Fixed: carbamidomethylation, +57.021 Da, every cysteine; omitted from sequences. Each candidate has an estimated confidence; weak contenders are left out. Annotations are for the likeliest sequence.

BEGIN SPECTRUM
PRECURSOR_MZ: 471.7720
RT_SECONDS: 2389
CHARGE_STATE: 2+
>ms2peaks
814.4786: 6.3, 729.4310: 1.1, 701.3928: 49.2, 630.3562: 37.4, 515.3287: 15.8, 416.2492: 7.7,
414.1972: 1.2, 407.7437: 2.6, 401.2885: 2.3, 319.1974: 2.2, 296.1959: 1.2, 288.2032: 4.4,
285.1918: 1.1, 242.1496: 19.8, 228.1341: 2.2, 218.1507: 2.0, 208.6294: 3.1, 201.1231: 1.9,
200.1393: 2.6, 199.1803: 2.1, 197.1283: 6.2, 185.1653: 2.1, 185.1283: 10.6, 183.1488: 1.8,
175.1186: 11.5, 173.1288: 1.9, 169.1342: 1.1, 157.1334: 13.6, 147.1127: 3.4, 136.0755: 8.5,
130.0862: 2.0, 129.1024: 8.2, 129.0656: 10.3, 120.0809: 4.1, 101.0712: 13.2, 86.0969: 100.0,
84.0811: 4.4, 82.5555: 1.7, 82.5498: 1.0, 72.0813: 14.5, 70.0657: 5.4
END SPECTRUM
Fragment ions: 175.1186 y_1 | 288.2032 y_2 | 401.2885 y_3 | 515.3287 y_4 | 630.3562 y_5 | 701.3928 y_6 | 814.4786 y_7 | 407.7437 y_7++ | 129.0656 b_2 | 242.1496 b_3 | 101.0712 a_2 | 157.1334 AL-CO internal | 185.1283 AL internal | 200.1393 NL-CO internal | 228.1341 NL internal | 414.1972 LADN internal | 86.0969 imm(L/I)
Sequence: GALADNLLR, probability 99%
Mods: none | Matched intensity: 77% | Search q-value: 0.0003

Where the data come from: Digestion enzyme: trypsin.